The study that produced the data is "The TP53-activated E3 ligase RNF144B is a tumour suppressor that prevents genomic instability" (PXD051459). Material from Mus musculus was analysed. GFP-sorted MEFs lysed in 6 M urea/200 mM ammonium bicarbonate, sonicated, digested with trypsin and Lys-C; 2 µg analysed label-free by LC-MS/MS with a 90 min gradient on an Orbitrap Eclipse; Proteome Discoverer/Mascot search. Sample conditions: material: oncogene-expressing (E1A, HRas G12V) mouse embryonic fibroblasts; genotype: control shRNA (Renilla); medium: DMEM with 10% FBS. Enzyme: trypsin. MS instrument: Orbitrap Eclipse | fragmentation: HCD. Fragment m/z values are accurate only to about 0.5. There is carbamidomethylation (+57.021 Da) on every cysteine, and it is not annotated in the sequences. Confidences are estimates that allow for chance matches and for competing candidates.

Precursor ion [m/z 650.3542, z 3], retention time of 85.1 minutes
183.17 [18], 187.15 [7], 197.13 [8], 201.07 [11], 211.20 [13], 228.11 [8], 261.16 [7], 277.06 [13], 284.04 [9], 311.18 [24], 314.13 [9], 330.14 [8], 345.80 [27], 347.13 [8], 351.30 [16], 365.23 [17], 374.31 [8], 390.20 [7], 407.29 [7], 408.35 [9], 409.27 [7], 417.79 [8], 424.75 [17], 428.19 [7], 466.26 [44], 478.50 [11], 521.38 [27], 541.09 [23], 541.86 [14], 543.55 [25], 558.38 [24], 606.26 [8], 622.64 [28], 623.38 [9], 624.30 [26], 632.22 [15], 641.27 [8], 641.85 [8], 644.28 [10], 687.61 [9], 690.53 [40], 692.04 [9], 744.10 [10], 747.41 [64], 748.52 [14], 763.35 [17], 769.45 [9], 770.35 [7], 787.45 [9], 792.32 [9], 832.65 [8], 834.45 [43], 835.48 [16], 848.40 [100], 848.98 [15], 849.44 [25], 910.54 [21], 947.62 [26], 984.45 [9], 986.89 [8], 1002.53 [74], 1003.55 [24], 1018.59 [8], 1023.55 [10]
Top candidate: PLPVNPTDPAVTGPDIFAK (90%)
Elemental formula: C90H141N21O27 | Matched intensity: 56% | Protein's organism: Mus musculus
Labelled peaks: 848.40 y8, 1002.53 b10, 747.41 y7, 466.26 b9^2, 834.45 b8, 690.53 y6, 521.38 b5, 345.80 y6^2, 947.62 y9, 558.38 y11^2, 1003.55 b10 13C, 183.17 a2 or y3^2, 365.23 y3, 424.75 y8^2, 835.48 b8 13C, 748.52 y7 13C, 211.20 b2, 374.31 y7^2, 1018.59 y10, 417.79 b8^2, 407.29 b4, 390.20 b4-NH3, 261.16 b5^2